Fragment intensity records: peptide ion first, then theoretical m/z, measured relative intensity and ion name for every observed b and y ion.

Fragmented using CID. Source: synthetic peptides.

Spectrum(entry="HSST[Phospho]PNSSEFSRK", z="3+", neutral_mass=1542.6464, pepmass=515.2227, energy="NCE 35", ions={147.11: (1, "y1"), 195.63: (3, "y3++"), 225.10: (9, "b2"), 247.08: (6, "b4++"), 269.16: (5, "y4++"), 295.60: (2, "b5++"), 303.21: (8, "y2"), 312.13: (2, "b3"), 333.68: (5, "y5++"), 352.62: (4, "b6++"), 377.20: (23, "y6++"), 390.25: (11, "y3"), 396.14: (14, "b7++"), 420.71: (20, "y7++"), 439.66: (4, "b8++"), 477.74: (7, "y8++"), 493.14: (100, "b4"), 526.26: (65, "y9++"), 537.31: (27, "y4"), 577.71: (3, "b10++"), 590.20: (2, "b5"), 616.77: (3, "y10++"), 621.23: (2, "b11++"), 660.29: (10, "y11++"), 666.36: (12, "y5"), 699.28: (9, "b12++"), 704.24: (27, "b6"), 753.39: (9, "y6"), 791.27: (23, "b7"), 840.42: (6, "y7"), 1007.35: (1, "b9")})

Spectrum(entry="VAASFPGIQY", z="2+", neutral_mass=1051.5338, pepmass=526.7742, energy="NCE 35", ions={182.08: (45, "y1"), 242.15: (2, "b3"), 310.14: (16, "y2"), 329.18: (12, "b4"), 423.22: (8, "y3"), 476.25: (63, "b5"), 480.25: (6, "y4"), 573.30: (4, "b6"), 577.30: (100, "y5"), 630.32: (5, "b7"), 724.37: (14, "y6"), 743.41: (20, "b8"), 811.40: (6, "y7"), 871.47: (99, "b9"), 882.44: (1, "y8")})

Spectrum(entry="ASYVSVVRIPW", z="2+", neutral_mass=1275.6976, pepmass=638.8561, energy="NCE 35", ions={205.10: (3, "y1"), 302.15: (54, "y2"), 322.14: (3, "b3"), 385.24: (1, "y6++"), 415.23: (19, "y3"), 421.21: (8, "b4"), 431.74: (2, "b8++"), 478.29: (2, "y8++"), 488.28: (2, "b9++"), 508.24: (6, "b5"), 536.81: (11, "b10++"), 559.82: (13, "y9++"), 571.34: (35, "y4"), 603.34: (14, "y10++"), 607.31: (25, "b6"), 670.40: (30, "y5"), 706.38: (5, "b7"), 769.47: (9, "y6"), 856.50: (18, "y7"), 862.48: (26, "b8"), 955.57: (4, "y8"), 975.56: (100, "b9"), 1072.61: (1, "b10")})

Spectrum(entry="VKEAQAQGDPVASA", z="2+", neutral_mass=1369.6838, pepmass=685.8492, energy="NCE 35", ions={228.17: (2, "b2"), 248.12: (8, "y3"), 357.21: (9, "b3"), 406.72: (2, "b8++"), 428.25: (4, "b4"), 444.25: (58, "y5"), 512.76: (7, "b10++"), 556.31: (21, "b5"), 559.27: (7, "y6"), 562.29: (14, "b11++"), 597.81: (100, "b12++"), 616.29: (32, "y7"), 627.35: (39, "b6"), 636.31: (12, "y13++"), 641.33: (91, "b13++"), 744.35: (24, "y8"), 755.40: (48, "b7"), 812.43: (10, "b8"), 815.39: (28, "y9"), 927.45: (85, "b9"), 943.45: (7, "y10"), 1014.49: (5, "y11"), 1024.51: (5, "b10"), 1123.57: (46, "b11"), 1143.53: (7, "y12"), 1194.61: (14, "b12")})

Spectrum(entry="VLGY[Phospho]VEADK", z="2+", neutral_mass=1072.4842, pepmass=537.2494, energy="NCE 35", ions={213.16: (14, "b2"), 270.18: (1, "b3"), 333.18: (2, "y3"), 431.17: (2, "y7++"), 462.22: (2, "y4"), 487.72: (16, "y8++"), 513.21: (4, "b4"), 561.29: (4, "y5"), 612.28: (1, "b5"), 741.32: (2, "b6"), 804.32: (3, "y6"), 812.36: (1, "b7"), 861.34: (100, "y7"), 927.39: (2, "b8"), 974.42: (4, "y8")})

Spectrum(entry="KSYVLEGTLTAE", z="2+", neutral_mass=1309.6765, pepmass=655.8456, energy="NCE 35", ions={216.13: (1, "b2"), 219.10: (18, "y2"), 320.15: (17, "y3"), 379.20: (3, "b3"), 433.23: (12, "y4"), 478.27: (41, "b4"), 496.28: (3, "b9++"), 534.28: (4, "y5"), 546.80: (17, "b10++"), 582.32: (34, "b11++"), 591.35: (92, "b5"), 720.39: (100, "b6"), 777.41: (6, "b7"), 833.43: (34, "y8"), 878.46: (20, "b8"), 932.49: (5, "y9"), 991.55: (49, "b9"), 1092.59: (62, "b10"), 1095.56: (2, "y10"), 1163.63: (30, "b11")})